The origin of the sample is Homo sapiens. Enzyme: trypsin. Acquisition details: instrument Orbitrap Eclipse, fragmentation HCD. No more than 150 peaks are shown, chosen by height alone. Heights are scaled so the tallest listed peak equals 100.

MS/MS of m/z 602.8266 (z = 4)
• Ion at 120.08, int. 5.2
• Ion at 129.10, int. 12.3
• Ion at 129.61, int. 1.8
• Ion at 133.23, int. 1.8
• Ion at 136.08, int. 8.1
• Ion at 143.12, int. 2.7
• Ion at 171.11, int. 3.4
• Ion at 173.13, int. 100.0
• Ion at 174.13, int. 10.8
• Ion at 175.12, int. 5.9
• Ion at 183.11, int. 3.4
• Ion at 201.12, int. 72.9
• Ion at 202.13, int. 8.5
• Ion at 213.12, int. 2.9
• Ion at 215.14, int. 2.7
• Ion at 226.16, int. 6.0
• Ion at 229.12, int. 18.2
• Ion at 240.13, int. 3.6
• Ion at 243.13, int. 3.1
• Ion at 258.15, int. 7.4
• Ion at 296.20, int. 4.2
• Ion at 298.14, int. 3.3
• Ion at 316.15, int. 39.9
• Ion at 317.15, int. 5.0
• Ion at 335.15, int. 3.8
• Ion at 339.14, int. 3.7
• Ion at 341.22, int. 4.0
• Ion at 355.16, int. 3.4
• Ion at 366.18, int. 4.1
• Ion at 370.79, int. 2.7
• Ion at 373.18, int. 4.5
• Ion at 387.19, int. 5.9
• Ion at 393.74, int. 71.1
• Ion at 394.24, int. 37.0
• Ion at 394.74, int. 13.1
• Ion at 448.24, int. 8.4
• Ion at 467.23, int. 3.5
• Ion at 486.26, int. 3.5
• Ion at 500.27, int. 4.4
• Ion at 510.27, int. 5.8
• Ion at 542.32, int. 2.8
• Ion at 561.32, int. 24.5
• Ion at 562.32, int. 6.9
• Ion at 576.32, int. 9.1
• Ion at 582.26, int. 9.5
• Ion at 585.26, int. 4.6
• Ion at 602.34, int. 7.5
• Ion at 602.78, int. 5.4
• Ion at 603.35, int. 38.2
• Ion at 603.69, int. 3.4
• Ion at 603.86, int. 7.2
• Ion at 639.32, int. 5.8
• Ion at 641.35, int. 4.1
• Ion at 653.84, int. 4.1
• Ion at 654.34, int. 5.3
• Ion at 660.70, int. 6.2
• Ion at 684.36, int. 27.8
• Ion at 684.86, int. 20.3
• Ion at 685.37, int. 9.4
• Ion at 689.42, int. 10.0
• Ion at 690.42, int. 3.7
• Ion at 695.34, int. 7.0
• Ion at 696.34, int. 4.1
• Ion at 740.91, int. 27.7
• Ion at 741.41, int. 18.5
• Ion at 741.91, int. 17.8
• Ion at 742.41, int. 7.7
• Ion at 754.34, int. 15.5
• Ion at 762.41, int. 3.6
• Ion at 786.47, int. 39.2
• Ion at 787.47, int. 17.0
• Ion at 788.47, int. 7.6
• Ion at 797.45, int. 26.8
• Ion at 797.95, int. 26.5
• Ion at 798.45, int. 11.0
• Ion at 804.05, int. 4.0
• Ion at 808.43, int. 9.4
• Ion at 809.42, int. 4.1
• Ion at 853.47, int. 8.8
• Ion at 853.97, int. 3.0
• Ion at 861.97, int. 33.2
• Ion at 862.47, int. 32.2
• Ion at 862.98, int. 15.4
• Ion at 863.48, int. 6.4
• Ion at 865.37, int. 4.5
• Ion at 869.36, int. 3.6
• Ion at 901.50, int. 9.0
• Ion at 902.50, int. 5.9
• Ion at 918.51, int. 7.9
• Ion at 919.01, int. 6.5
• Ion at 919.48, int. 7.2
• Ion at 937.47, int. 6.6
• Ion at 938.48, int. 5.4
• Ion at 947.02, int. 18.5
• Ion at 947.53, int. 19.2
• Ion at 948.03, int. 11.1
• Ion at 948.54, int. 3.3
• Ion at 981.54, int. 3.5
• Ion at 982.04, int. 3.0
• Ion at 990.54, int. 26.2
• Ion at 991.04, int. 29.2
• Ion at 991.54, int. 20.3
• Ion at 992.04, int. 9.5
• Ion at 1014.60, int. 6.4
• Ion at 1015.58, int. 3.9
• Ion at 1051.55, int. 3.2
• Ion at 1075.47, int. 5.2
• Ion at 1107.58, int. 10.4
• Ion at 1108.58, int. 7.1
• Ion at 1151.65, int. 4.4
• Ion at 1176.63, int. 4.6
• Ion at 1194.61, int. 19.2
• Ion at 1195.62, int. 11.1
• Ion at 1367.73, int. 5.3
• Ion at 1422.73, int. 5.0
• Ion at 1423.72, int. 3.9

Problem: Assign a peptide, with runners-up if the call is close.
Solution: SLDLSGLELLSEHLDPKLLC[+57.0215]R
How sure: 0.99

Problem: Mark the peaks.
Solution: 173.13 a2, 201.12 b2, 393.74 y6 2+, 316.15 b3, 786.47 y6, 394.24 y6 2+ isotope, 861.97 y14 2+, 862.47 y14 2+ isotope, 991.04 y17 2+ isotope, 684.36 y11 2+, 740.91 y12 2+, 797.45 y13 2+, 797.95 y13 2+ isotope, 990.54 y17 2+, 561.32 y4, 684.86 y11 2+ isotope, 991.54 y17 2+ 2nd isotope, 947.53 y16 2+ isotope, 947.02 y16 2+, 741.41 y12 2+ isotope, 229.12 internal LD, 741.91 y12 2+ 2nd isotope, 787.47 y6 isotope, 862.98 y14 2+ 2nd isotope, 394.74 y6 2+ 2nd isotope, 948.03 y16 2+ 2nd isotope, 798.45 y13 2+ 2nd isotope, 174.13 a2 isotope, 689.42 y5, 992.04 y17 2+ 3rd isotope, 685.37 y11 2+ 2nd isotope, 576.32 y9 2+, 901.50 y7, 202.13 b2 isotope, 448.24 y3, 918.51 y15 2+, 742.41 y12 2+ 3rd isotope, 258.15 internal LSG, 562.32 y4 isotope, 919.01 y15 2+ isotope, 863.48 y14 2+ 3rd isotope, 660.70 y17 3+, 226.16 internal PK, 175.12 y1, 387.19 internal SGLE, 1367.73 y11, 317.15 b3 isotope, 373.18 internal DLSG, 1151.65 y9, 366.18 internal HLD, 335.15 y2, 690.42 y5 isotope, 240.13 internal LSG-H2O, 467.23 internal LSEH, 981.54 y17-H2O 2+, 171.11 internal GL, 183.11 b2-H2O, 298.14 b3-H2O, 243.13 internal LE, 982.04 y17-H2O 2+ isotope, 143.12 internal GL-CO, 215.14 internal LE-CO

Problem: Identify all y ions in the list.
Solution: y1, y2, y3, y4, y5, y6, y7, y9, y11, y12, y13, y14, y15, y16 and y17.